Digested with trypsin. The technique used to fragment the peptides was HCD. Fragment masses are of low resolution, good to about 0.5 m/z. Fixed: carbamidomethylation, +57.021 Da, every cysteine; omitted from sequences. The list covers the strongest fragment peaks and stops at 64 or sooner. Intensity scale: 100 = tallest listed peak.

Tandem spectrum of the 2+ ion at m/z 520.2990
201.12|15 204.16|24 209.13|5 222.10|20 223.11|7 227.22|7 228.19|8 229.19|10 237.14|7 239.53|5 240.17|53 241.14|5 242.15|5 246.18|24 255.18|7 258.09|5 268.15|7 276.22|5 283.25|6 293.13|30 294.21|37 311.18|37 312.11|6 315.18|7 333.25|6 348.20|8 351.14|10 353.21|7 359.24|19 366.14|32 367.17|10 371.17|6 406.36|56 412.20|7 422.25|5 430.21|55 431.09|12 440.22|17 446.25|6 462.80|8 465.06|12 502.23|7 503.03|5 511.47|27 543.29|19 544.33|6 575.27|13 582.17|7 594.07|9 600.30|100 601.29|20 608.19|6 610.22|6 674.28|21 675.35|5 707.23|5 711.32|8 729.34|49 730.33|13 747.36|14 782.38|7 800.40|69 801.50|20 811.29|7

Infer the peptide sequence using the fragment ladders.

The precursor at m/z 520.2990, charge 2+, has a neutral mass of 1038.583 Da.

y ladder, read from the C-terminal end, beginning with water plus a proton (19.018):
y2 246.18: +227.16 = a gap (could be A + R, or K/Q + V, or L/I + N, in either order)
y3 359.24: +113.06 = L/I
y4 430.21: +70.97 = A
y5 543.29: +113.08 = L/I
y6 600.30: +57.01 = G
y7 729.34: +129.04 = E
y8 800.40: +71.06 = A
Interval from the last y ion to the full peptide (MH+): 239.19 = a gap that this step does not resolve

With a proton (1.007) as the starting point, the b ladder from the N-terminus reads:
b? 240.17: +239.16 = a gap that this step does not resolve
b? 311.18: +71.01 = A
b? 440.22: +129.04 = E
b? 610.22: +170.00 = a gap (could be A + V, or G + L/I, in either order)

Partial sequence: [239.16 Da]AEGLAL[227.16 Da]. Read L as L or I.

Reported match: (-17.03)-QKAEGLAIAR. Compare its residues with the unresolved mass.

(-17.03)-QK accounts for the 239.16 gap (calc. 239.127).
AR accounts for the 227.16 gap (calc. 227.138).
Total: 1038.582 Da calculated, 1038.583 Da from the precursor.

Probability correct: 99%
Peak assignments: b2-H2O = 222.10 | y2-H2O = 228.19 | y2-NH3 = 229.19 | b2 = 240.17 | y2 = 246.18 | a3 = 283.25 | b3-H2O = 293.13 | b3-NH3 = 294.21 | b3 = 311.18 | y3 = 359.24 | b4-H2O = 422.25 | y4 = 430.21 | y4 isotope = 431.09 | b4 = 440.22 | precursor-H2O^2 = 511.47 | y5 = 543.29 | y5 isotope = 544.33 | y6 = 600.30 | y6 isotope = 601.29 | b6 = 610.22 | y7 = 729.34 | y7 isotope = 730.33 | y8-H2O = 782.38 | y8 = 800.40 | y8 isotope = 801.50